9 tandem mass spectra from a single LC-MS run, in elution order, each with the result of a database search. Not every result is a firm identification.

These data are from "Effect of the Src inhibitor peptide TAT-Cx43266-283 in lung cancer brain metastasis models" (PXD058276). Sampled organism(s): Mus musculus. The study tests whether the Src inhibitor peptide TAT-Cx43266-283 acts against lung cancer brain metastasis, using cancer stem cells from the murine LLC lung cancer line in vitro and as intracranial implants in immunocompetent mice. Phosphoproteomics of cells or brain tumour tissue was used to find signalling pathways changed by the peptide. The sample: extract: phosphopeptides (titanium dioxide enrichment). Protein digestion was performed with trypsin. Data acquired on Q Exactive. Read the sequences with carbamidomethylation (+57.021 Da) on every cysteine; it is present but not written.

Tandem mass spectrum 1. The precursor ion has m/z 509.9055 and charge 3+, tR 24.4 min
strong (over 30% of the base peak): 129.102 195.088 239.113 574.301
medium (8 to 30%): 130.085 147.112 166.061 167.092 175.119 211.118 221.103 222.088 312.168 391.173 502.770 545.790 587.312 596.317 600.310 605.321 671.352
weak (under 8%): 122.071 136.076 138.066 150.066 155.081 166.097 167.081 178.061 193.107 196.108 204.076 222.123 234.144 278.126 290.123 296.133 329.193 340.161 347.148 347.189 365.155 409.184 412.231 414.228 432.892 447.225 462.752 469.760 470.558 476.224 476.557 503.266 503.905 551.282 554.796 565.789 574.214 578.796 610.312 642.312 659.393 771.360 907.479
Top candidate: THTS(ph)PPRAPSSPGR
Confidence in the match: high, 98%
Precursor mass error: -2.9 ppm; From protein: Hepatic and glial cell adhesion molecule (Hepacam, Q640R3)
Annotation:
175.119 y1
329.193 y3
600.310 y6
671.352 y7
414.228 y8^2+
462.752 y9^2+
476.224 y13^3+
239.113 b2
340.161 b3
907.479 y9-NH3
502.770 y10-NH3^2+
545.790 y11-H3PO4^2+
596.317 y12-H3PO4^2+
221.103 b2-H2O
409.184 b4-H3PO4
211.118 a2
312.168 a3
503.905 prec-H2O^3+
155.081 int PG
412.231 int RAPS
476.557 y13^3+ isotope

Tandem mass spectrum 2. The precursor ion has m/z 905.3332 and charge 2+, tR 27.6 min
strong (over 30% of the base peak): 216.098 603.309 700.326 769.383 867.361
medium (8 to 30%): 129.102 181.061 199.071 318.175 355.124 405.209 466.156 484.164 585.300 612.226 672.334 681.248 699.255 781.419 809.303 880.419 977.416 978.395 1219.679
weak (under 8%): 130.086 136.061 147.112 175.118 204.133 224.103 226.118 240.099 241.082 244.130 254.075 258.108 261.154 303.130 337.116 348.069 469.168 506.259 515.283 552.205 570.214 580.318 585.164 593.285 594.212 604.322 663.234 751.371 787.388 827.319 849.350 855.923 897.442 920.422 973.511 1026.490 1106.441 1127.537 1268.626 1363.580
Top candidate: SQSS(ph)DTEQPS(ph)PTSGGGK
Confidence in the match: fairly high, 90%
Also possible: SQS(ph)SDTEQPS(ph)PTSGGGK - very low, 10%
Precursor mass error: +0.9 ppm; From protein: Eukaryotic translation initiation factor 4B (Eif4b, Q8BGD9)
Annotation (first sequence):
147.112 y1
204.133 y2
261.154 y3
318.175 y4
405.209 y5
506.259 y6
603.309 y7
867.361 y9
216.098 b2
303.130 b3
129.102 y1-H2O
130.086 y1-NH3
244.130 y3-NH3
585.300 y7-H2O
672.334 y8-H3PO4
769.383 y9-H3PO4
849.350 y9-H2O
897.442 y10-H3PO4
977.416 y10-H2O
978.395 y10-NH3
1026.490 y11-H3PO4
1106.441 y11-H2O
1127.537 y12-H3PO4
199.071 b2-NH3
226.118 int QP
240.099 int EQ-H2O
258.108 int EQ

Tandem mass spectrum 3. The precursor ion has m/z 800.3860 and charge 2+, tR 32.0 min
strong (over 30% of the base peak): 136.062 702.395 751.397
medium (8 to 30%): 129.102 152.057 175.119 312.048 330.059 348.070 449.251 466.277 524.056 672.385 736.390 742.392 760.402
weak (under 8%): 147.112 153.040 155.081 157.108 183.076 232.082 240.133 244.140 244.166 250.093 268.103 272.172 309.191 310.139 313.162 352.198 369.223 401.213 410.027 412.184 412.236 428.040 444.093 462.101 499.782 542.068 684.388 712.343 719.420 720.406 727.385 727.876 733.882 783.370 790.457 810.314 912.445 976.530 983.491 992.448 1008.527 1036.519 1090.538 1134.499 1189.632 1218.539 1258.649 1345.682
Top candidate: RSS(ph)VNGEAGPVPPPR
Confidence in the match: fairly high, 95%
Precursor mass error: +0.5 ppm; From protein: EH domain-binding protein 1-like protein 1 (Ehbp1l1, Q99MS7)
Annotation:
175.119 y1
272.172 y2
369.223 y3
466.277 y4
719.420 y7
790.457 y8
976.530 y10
1189.632 y12
244.140 b2
810.314 b7
1134.499 b11
157.108 y1-H2O
352.198 y3-NH3
449.251 y4-NH3
702.395 y7-NH3
1258.649 y13-H3PO4
1345.682 y14-H3PO4
313.162 b3-H3PO4
712.343 b7-H3PO4
783.370 b8-H3PO4
1036.519 b11-H3PO4
751.397 prec-H3PO4^2+
155.081 int GP

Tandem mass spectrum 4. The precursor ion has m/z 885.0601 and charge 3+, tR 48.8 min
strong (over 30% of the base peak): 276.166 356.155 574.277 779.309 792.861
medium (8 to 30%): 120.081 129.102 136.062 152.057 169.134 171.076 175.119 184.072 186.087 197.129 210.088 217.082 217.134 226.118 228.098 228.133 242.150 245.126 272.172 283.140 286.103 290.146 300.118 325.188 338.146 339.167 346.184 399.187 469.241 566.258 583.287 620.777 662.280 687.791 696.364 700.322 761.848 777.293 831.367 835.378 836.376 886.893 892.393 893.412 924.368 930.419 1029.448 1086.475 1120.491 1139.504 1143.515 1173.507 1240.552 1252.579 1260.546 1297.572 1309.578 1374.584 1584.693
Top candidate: S(ph)TGQLNLSTSPINSSGHLGCNGDTR
Confidence in the match: medium, 65%
Also possible: ST(ph)GQLNLSTSPINSSGHLGCNGDTR - very low, 35%
From protein: FRY like transcription coactivator (Fryl, F8VQ05)
Annotation (first sequence):
175.119 y1
276.166 y2
779.309 y7
892.393 y8
1029.448 y9
1086.475 y10
1173.507 y11
1260.546 y12
1374.584 y13
687.791 y13^2+
792.861 y15^2+
836.376 y16^2+
886.893 y17^2+
930.419 y18^2+
171.076 b2-H3PO4
228.098 b3-H3PO4
356.155 b4-H3PO4
469.241 b5-H3PO4
583.287 b6-H3PO4
696.364 b7-H3PO4
186.087 int GQ
217.082 int DT
228.133 int LN
242.150 int QL
325.188 int PIN

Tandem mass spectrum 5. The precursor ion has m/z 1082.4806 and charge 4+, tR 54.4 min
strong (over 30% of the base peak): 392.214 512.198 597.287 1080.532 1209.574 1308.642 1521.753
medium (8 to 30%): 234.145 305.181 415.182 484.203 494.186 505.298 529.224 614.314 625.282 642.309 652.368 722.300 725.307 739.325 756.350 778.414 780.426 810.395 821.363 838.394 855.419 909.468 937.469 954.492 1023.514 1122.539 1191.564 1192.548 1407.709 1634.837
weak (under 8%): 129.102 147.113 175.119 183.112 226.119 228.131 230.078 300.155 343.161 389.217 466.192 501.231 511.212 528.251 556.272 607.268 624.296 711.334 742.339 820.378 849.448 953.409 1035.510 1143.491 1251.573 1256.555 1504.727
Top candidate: RAGQDS(ph)EPEPEREPESEPGPEPEPQAGLESGEAFEIVDR
Confidence in the match: medium, 80%
Also possible: RAGQDSEPEPEREPES(ph)EPGPEPEPQAGLESGEAFEIVDR - very low, 10%
From protein: RUN and FYVE domain-containing protein 1 (Rufy1, Q8BIJ7)
Annotation (first sequence):
175.119 y1
389.217 y3
778.414 y6
849.448 y7
1035.510 y9
1122.539 y10
1251.573 y11
528.251 b5
614.314 y5-NH3
953.409 b17-H3PO4^2+
1143.491 b21-H3PO4^2+
1256.555 b23-H3PO4^2+
Looks chimeric with: LGEDNINVVEGNEQFISASK [z=2] - y1 147.113, y2 234.145, b3 300.155, y3 305.181, y4 392.214, b4 415.182, y5 505.298, b5 529.224, b6 642.309, y6 652.368, b7 756.350, y7 780.426, b8 855.419, y8 909.468, b9 954.492, y9 1023.514, y10 1080.532, y11 1209.574, y12 1308.642, y13 1407.709, y14 1521.753, y15 1634.837

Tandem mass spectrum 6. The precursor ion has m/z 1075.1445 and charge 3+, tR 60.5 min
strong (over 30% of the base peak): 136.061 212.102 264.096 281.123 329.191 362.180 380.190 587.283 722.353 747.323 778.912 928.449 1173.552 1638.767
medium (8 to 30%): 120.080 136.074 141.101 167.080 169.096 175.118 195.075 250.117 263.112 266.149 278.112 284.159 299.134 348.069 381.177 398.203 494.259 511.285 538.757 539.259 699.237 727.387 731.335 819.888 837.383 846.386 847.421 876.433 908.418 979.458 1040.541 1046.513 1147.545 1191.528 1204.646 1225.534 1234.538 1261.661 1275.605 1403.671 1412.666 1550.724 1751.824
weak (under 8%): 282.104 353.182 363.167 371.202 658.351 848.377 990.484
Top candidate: NPSVIFSS(ph)CGDLDLPEHQTSLVSSEDGPR
Confidence in the match: low, 60%
Also possible: NPSVIFS(ph)SCGDLDLPEHQTSLVSSEDGPR - low, 40%
From protein: Protein furry homolog (Fry, E9Q8I9)
Annotation (first sequence):
175.118 y1
329.191 y3
747.323 y7
846.386 y8
1046.513 y10
1147.545 y11
1275.605 y12
1412.666 y13
1638.767 y15
819.888 y15^2+
1751.824 y16
876.433 y16^2+
990.484 y18^2+
212.102 b2
299.134 b3
398.203 b4
511.285 b5
658.351 b6
1234.538 y23-H3PO4^2+
195.075 b2-NH3
281.123 b3-H2O
282.104 b3-NH3
380.190 b4-H2O
381.177 b4-NH3
494.259 b5-NH3
266.149 int PSV-H2O
284.159 int PSV
120.080 imm(F)

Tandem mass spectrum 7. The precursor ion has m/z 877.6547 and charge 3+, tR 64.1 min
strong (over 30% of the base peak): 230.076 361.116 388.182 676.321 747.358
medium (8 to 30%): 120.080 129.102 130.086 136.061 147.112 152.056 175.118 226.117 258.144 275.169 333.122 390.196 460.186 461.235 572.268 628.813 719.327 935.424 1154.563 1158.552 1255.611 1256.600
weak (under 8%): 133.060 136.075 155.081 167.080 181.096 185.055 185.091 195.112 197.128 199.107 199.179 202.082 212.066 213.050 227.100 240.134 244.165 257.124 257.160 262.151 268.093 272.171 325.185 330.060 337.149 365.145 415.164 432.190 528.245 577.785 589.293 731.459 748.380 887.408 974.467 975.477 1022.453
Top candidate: DNMVLIDS(ph)DDES(ph)DSGMASQADQK
Confidence in the match: fairly high, 85%
Also possible: DNMVLIDSDDES(ph)DS(ph)GMASQADQK - very low, 5%
Precursor mass error: -0.6 ppm; From protein: Anaphase-promoting complex subunit 2 (Anapc2, Q8BZQ7)
Annotation (first sequence):
147.112 y1
275.169 y2
390.196 y3
461.235 y4
589.293 y5
676.321 y6
747.358 y7
935.424 y9
1022.453 y10
230.076 b2
361.116 b3
460.186 b4
129.102 y1-H2O
130.086 y1-NH3
257.160 y2-H2O
258.144 y2-NH3
572.268 y5-NH3
212.066 b2-H2O
213.050 b2-NH3
202.082 a2
333.122 a3
432.190 a4

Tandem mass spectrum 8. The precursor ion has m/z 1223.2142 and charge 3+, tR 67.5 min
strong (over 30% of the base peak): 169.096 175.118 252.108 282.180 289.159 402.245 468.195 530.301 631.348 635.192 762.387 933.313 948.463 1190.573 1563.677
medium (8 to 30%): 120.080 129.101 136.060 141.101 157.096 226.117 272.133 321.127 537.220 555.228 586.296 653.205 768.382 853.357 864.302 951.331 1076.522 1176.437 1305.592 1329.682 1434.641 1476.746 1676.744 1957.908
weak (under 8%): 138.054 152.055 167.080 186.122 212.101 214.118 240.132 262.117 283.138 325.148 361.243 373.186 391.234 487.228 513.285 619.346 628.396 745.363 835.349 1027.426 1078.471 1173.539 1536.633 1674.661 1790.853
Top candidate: HNS(ph)FSPNSPQFNVSSPALLEEDNQWMTQINR
Confidence in the match: low, 60%
Also possible: HNSFS(ph)PNSPQFNVSSPALLEEDNQWMTQINR - low, 40%
From protein: N-terminal EF-hand calcium-binding protein 1 (Necab1, Q8BG18)
Annotation (first sequence):
175.118 y1
289.159 y2
402.245 y3
530.301 y4
631.348 y5
762.387 y6
948.463 y7
1076.522 y8
1190.573 y9
1305.592 y10
1434.641 y11
1563.677 y12
1676.744 y13
1957.908 y16
252.108 b2
653.205 b5
864.302 b7
951.331 b8
1176.437 b10
1536.633 b13
272.133 y2-NH3
745.363 y6-NH3
373.186 y6-NH3^2+
1173.539 y9-NH3
321.127 b3-H3PO4
468.195 b4-H3PO4
555.228 b5-H3PO4
635.192 b5-H2O
853.357 b8-H3PO4
933.313 b8-H2O
1078.471 b10-H3PO4
141.101 int PA-CO
169.096 int PA
186.122 int NV-CO
212.101 int PN
214.118 int NV
226.117 int PQ
262.117 int FN
282.180 int PAL
487.228 int PQFN
586.296 int PQFNV
120.080 imm(F)

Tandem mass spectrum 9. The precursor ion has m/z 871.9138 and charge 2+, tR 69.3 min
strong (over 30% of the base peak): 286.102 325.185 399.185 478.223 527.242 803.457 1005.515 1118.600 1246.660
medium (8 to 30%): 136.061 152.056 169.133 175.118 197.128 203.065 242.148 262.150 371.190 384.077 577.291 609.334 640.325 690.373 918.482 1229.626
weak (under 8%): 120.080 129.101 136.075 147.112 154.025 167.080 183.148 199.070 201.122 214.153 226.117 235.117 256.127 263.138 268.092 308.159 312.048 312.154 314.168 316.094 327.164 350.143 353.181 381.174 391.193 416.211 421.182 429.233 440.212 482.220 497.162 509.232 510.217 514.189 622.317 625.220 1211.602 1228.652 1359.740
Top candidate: SDT(ph)LQISDLLVSESR
Confidence in the match: medium, 75%
Also possible: S(ph)DTLQISDLLVSESR - very low, 20%
From protein: Microtubule-associated protein 2 (Map2, P20357)
Annotation (first sequence):
175.118 y1
262.150 y2
391.193 y3
478.223 y4
577.291 y5
690.373 y6
803.457 y7
918.482 y8
1005.515 y9
1118.600 y10
1246.660 y11
1359.740 y12
203.065 b2
384.077 b3
497.162 b4
625.220 b5
1228.652 y11-H2O
1229.626 y11-NH3
286.102 b3-H3PO4
399.185 b4-H3PO4
527.242 b5-H3PO4
640.325 b6-H3PO4
201.122 int IS
214.153 int LQ-CO
242.148 int LQ
429.233 int ISDL